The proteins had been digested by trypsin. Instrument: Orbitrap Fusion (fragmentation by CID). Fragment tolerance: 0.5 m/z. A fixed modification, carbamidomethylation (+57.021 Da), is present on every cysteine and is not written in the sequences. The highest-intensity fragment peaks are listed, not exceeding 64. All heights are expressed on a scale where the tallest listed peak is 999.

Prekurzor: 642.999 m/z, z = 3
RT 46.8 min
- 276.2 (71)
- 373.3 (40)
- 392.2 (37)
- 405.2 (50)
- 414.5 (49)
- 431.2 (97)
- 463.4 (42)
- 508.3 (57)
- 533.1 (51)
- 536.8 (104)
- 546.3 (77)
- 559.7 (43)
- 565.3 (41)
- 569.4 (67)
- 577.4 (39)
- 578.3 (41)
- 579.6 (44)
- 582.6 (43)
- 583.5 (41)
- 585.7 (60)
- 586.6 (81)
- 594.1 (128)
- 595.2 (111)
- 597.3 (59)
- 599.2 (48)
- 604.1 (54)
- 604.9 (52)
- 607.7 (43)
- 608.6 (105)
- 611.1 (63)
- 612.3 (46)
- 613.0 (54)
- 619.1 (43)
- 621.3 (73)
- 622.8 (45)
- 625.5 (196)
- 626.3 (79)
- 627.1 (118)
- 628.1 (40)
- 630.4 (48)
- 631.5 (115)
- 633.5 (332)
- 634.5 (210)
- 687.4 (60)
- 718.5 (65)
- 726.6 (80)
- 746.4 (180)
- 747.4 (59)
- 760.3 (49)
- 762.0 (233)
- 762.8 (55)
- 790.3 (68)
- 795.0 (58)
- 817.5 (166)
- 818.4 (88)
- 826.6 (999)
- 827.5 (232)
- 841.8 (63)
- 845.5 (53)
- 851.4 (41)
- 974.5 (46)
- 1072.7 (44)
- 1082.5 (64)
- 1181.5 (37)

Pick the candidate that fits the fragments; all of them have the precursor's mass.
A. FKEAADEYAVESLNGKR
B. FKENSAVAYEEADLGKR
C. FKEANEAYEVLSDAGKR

C
For the b and y ions, the match counts are 7 for A, 6 for B and 17 for C.

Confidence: 0.99
Peak identities: 431.2 -> y4, 546.3 -> y5, 633.5 -> y6, 746.4 -> y7, 845.5 -> y8, 974.5 -> y9, 569.4 -> y10^2+, 726.6 -> y13^2+, 762.0 -> y14^2+, 826.6 -> y15^2+, 594.1 -> y16^3+, 276.2 -> b2, 405.2 -> b3, 1082.5 -> b9, 1181.5 -> b10, 817.5 -> y15-H2O^2+, 747.4 -> y7 isotope